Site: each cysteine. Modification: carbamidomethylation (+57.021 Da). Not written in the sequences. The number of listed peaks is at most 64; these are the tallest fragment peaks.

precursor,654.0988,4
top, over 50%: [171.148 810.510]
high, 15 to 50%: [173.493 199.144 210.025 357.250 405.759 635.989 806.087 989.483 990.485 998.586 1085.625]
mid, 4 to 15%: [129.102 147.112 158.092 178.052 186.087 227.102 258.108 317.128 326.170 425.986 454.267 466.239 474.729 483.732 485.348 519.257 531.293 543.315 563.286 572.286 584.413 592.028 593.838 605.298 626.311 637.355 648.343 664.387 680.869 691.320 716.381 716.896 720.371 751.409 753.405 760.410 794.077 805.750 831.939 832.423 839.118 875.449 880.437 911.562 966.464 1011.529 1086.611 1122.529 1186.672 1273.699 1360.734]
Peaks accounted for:
ion	m/z
y1+	147.112
y3+	357.250
y4+	485.348
y5+	584.413
y7+	810.510
y7++	405.759
y8+	911.562
y9+	998.586
y10+	1085.625
y10++	543.315
y11+	1186.672
y11++	593.838
y12+	1273.699
y12++	637.355
y13+	1360.734
y13++	680.869
y14++	716.381
y17++	831.939
y18++	875.449
y25+++	805.750
b2+	199.144
b7+	664.387
b8+	751.409
y1-H2O+	129.102
a2+	171.148
internal-PE	227.102
internal-PEV	326.170
internal-PEVK	454.267
y25+++ isotope	806.087
Top hit: VVASVHASISGSSASSTSSTPEVKPLK
Posterior probability: 99%
Modifications: none
Calculated monoisotopic mass: 2612.3657 Da
Precursor error: +0.1 ppm
Matched intensity: 60%
Cleavages seen: 17 of 26
Protein match: Arf-GAP domain and FG repeat-containing protein 1 (Agfg1, Q8K2K6)
Neutral mass: 2612.366 Da
Residues the ladder does not order: A3-A7, G11-S13, P21-E22, P25-L26

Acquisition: Sample from Mus musculus. Digested with trypsin. Run on Orbitrap Fusion Lumos, fragmented with HCD.